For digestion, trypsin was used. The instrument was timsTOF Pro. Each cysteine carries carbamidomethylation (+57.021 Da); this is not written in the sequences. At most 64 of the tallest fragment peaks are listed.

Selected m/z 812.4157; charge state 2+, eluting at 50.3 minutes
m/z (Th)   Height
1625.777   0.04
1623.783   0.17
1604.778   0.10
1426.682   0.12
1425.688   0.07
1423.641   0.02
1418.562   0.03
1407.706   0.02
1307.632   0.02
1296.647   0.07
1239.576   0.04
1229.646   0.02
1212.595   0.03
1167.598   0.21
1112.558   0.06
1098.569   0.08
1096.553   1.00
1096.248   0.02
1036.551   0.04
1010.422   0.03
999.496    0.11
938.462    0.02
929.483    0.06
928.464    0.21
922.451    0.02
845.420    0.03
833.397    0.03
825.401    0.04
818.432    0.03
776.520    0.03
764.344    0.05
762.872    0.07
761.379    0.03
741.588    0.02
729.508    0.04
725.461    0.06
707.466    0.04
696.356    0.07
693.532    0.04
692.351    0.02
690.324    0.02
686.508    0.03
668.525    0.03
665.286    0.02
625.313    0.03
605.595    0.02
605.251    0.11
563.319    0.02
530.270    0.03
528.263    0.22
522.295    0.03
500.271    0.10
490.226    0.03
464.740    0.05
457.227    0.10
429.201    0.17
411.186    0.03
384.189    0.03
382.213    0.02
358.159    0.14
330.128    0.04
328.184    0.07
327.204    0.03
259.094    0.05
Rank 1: VVEEAPAPLIDEDAR 99%
Modified residues: none | Share of listed intensity explained: 58% | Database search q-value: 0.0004 | Neutral mass: 1622.817 Da | Stretches of unproven order: P8-I10, E12-R15
Labelled peaks: y10 1096.55; b5 528.26; y8 928.46; y11 1167.60; internal VEE 358.16; y5 605.25; y9 999.50; b4 457.23; a5 500.27; b3 328.18; y14^2+ 762.87; y13 1425.69; b7 696.36; y12 1296.65; y8^2+ 464.74; internal EEA 330.13; b6 625.31; y4 490.23